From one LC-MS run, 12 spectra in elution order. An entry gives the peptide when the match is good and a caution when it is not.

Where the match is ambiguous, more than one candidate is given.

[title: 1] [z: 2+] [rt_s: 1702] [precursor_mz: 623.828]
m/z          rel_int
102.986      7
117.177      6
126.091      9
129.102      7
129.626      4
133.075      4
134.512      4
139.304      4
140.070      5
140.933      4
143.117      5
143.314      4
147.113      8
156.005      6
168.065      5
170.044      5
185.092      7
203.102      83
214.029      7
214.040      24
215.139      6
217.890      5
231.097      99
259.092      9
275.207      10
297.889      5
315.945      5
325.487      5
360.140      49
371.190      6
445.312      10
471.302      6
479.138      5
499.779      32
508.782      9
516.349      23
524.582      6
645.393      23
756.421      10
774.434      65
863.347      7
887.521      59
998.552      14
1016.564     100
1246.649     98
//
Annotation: 1016.564 [y8] | 231.097 [b2] | 1246.649 [precursor] | 203.102 [a2] | 774.434 [y6] | 887.521 [y7] | 360.140 [b3] | 499.779 [y8-H2O^2] | 645.393 [y5] | 516.349 [y4] | 998.552 [y8-H2O] | 756.421 [y6-H2O] | 275.207 [y2] | 445.312 [y3] | 508.782 [y8^2] | 259.092 [int(EE)] | 126.091 [K(ac)-NH3 immonium] | 147.113 [y1] | 129.102 [y1-H2O] | 371.190 [int(EAK(ac))] | 143.117 [K(ac) immonium]
Candidate: TEELEEAK(ac)KK
Conf.: 0.95
Other possibilities: none close
Monoisotopic mass: 1245.6452 Da
Explained intensity: 84%

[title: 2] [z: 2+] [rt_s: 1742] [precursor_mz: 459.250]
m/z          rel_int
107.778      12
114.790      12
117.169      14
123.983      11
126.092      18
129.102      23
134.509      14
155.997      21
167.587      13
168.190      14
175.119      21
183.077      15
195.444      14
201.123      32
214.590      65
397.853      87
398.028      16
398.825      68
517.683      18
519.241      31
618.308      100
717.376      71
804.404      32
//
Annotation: 618.308 [y5] | 717.376 [y6] | 804.404 [y7] | 201.123 [b2] | 519.241 [y4] | 129.102 [y1-H2O]
Candidate: LSVVDQEK
Conf.: 0.90
Other possibilities: none close
Monoisotopic mass: 916.4866 Da
Explained intensity: 40%

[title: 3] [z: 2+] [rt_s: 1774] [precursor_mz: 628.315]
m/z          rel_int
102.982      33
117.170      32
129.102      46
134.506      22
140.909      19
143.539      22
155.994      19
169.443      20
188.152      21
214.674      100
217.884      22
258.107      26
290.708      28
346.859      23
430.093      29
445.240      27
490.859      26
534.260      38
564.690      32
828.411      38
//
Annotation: none
Candidate: no peptide assigned

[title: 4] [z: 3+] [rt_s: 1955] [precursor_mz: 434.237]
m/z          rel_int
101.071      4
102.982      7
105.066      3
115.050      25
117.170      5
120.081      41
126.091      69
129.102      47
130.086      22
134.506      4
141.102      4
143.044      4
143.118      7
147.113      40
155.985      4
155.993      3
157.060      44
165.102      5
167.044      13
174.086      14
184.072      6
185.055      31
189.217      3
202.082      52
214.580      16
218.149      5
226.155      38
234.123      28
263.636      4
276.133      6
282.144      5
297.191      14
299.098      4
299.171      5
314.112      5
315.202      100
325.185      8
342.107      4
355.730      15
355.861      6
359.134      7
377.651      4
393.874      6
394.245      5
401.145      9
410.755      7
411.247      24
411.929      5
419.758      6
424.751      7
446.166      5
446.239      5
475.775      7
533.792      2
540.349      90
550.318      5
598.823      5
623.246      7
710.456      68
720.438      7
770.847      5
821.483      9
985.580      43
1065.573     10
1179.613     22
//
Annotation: 315.202 [y3] | 540.349 [y5] | 126.091 [K(ac)-NH3 immonium] | 710.456 [y6] | 202.082 [b2] | 129.102 [y1-H2O] | 985.580 [y8] | 120.081 [F immonium] | 147.113 [y1] | 226.155 [int(PK)] | 185.055 [b2-NH3] | 411.247 [y7-NH3^2] | 130.086 [y1-NH3] | 355.730 [y6^2] | 174.086 [a2] | 297.191 [y3-H2O] | 821.483 [y7-NH3] | 143.118 [K(ac) immonium] | 276.133 [int(FQ)] | 419.758 [y7^2] | 184.072 [b2-H2O] | 550.318 [y9^2] | 598.823 [y10-NH3^2] | 218.149 [y2] | 394.245 [int(PKPA)] | 299.171 [int(QK(ac))] | 446.239 [int(FQK(ac))] | 446.166 [b4-NH3] | 299.098 [b3-NH3] | 101.071 [Q immonium]
Candidate: SNNFQK(ac)PKPAK
Conf.: 0.99
Other possibilities: none close
Monoisotopic mass: 1299.6935 Da
Explained intensity: 72%

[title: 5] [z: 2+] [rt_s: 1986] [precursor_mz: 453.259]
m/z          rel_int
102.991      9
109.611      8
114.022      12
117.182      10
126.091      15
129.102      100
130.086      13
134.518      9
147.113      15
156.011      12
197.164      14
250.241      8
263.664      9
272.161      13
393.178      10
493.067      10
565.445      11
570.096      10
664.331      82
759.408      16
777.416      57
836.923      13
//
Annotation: 129.102 [y1-H2O] | 664.331 [y5] | 777.416 [y6] | 759.408 [b6] | 126.091 [K(ac)-NH3 immonium] | 147.113 [y1] | 130.086 [y1-NH3] | 272.161 [int(TK(ac))] | 393.178 [y3]
Candidate: KLTK(ac)MDK
Conf.: 0.85
Other possibilities: none close
Monoisotopic mass: 904.5052 Da
Explained intensity: 70%

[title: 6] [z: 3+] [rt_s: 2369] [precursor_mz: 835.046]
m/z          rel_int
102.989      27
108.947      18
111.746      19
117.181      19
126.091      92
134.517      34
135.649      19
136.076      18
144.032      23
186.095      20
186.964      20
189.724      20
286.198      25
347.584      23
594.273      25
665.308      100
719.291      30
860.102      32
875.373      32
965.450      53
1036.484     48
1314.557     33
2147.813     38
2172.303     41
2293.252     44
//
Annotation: 665.308 [y7] | 126.091 [K(ac)-NH3 immonium] | 965.450 [y10] | 1036.484 [y11] | 875.373 [b9] | 594.273 [y6] | 136.076 [Y immonium]
Candidate: ETAKADSGDYVC(cam)K(ac)ASNVAGSDTSK
Conf.: 0.60
Other possibilities: none close

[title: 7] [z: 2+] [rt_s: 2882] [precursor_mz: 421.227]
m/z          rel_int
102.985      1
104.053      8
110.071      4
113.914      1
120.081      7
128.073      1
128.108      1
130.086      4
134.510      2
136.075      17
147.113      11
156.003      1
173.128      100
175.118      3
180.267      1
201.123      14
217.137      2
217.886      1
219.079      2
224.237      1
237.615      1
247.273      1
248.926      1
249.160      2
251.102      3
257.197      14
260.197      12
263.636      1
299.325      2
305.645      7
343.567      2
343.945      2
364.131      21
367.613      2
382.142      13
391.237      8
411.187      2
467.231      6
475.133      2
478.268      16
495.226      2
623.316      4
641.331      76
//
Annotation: 173.128 [a2] | 641.331 [y5] | 364.131 [int(YSM-H2O)] | 136.075 [Y immonium] | 478.268 [y4] | 201.123 [b2] | 382.142 [int(YSM)] | 260.197 [y2] | 147.113 [y1] | 104.053 [M immonium] | 391.237 [y3] | 130.086 [y1-NH3] | 623.316 [y5-H2O] | 251.102 [int(YS)] | 219.079 [int(SM)] | 495.226 [int(LYSM)]
Candidate: SLYSMIK
Conf.: 0.80
Other possibilities: none close

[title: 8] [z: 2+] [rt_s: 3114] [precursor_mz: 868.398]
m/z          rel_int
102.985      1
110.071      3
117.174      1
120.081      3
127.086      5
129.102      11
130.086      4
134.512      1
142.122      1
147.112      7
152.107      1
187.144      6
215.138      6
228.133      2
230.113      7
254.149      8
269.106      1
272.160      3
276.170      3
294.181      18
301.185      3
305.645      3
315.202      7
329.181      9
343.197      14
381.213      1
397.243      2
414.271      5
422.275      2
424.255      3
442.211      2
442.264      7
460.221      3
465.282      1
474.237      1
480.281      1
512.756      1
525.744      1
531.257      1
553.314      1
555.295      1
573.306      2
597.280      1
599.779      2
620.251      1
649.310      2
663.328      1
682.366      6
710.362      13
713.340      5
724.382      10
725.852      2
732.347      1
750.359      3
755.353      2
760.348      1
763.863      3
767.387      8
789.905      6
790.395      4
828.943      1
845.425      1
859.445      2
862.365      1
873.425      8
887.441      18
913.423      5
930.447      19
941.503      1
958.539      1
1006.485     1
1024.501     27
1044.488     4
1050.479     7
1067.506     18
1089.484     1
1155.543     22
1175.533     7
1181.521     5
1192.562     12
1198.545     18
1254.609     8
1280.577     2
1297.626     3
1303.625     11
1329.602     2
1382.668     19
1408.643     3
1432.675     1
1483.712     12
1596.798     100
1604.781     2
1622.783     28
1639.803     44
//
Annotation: none
Candidate: none found

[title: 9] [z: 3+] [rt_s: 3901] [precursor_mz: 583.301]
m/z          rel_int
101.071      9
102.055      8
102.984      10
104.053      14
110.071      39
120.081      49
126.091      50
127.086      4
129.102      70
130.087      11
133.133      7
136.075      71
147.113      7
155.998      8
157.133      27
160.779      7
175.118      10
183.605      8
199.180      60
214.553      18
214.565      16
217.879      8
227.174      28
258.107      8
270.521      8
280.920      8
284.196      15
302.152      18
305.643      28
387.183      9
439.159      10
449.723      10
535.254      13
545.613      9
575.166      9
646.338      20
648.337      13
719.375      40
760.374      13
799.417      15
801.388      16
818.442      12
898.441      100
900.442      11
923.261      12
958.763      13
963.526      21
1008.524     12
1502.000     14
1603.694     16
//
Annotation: 129.102 [y1-H2O] | 126.091 [K(ac)-NH3 immonium] | 719.375 [y6] | 799.417 [b6] | 104.053 [M immonium] | 535.254 [y4] | 648.337 [y5] | 818.442 [y7] | 130.087 [y1-NH3] | 387.183 [y3-NH3] | 101.071 [Q immonium] | 102.055 [E immonium] | 147.113 [y1]
Candidate: KELEEK(ac)MVALMQEK
Conf.: 0.75
Other possibilities: K(ac)ELEEKMVALMQEK (0.10)

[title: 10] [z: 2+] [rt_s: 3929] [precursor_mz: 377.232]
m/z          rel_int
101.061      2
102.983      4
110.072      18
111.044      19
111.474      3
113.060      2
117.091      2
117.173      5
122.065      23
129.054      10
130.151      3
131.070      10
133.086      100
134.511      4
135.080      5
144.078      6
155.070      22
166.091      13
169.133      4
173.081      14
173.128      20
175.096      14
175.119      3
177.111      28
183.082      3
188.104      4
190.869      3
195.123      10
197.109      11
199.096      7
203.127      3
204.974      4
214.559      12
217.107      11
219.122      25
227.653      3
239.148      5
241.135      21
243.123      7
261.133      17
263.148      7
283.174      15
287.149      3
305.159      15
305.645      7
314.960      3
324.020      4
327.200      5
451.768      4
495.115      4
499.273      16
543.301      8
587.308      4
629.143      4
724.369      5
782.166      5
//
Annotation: none
Candidate: no peptide assigned

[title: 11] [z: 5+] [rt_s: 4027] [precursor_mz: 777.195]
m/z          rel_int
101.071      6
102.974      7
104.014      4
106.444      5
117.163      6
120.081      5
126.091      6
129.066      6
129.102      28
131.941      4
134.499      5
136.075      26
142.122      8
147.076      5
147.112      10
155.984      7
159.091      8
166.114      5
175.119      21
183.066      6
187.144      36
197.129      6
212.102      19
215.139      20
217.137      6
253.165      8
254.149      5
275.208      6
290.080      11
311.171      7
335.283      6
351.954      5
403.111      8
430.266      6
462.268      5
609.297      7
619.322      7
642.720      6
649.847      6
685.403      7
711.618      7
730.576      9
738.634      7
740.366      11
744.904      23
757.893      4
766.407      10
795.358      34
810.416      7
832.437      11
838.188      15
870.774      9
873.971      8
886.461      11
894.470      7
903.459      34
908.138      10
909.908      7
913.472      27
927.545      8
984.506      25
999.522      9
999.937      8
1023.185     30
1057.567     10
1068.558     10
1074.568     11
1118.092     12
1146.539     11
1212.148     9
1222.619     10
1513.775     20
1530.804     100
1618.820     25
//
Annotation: none
Candidate: unidentified

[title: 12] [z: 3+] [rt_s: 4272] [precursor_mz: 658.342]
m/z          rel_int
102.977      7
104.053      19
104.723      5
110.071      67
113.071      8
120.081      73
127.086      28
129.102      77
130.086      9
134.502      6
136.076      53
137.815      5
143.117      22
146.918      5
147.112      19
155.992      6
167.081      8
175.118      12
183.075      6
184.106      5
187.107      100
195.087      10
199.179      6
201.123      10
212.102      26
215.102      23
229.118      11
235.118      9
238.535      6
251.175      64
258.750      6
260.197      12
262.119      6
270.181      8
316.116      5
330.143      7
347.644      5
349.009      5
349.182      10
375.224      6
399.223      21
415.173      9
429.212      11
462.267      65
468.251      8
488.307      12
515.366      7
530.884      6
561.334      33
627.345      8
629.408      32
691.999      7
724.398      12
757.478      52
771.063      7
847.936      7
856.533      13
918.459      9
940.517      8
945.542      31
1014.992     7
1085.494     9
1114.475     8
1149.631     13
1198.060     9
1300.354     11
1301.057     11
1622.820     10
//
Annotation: 187.107 [a2] | 129.102 [y1-H2O] | 120.081 [F immonium] | 136.076 [Y immonium] | 757.478 [y6] | 945.542 [y8] | 215.102 [b2] | 143.117 [K(ac) immonium] | 399.223 [int(K(ac)ID)] | 104.053 [M immonium] | 147.112 [y1] | 1149.631 [y10] | 488.307 [y4] | 260.197 [y2] | 1085.494 [b10] | 130.086 [y1-NH3] | 375.224 [y3] | 262.119 [int(GFG)]
Candidate: DVFNKGYGFGMVK(ac)IDLK
Conf.: 0.98
Other possibilities: none close
Monoisotopic mass: 1972.0128 Da
Explained intensity: 46%

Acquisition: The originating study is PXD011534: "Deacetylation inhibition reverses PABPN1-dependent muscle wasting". Organism: Mus musculus. The sample: genotype: PABPN1 knockdown (shRNA); extract: acetyl-lysine peptide enrichment. Proteins were cut into peptides with trypsin. The instrument used was Q Exactive.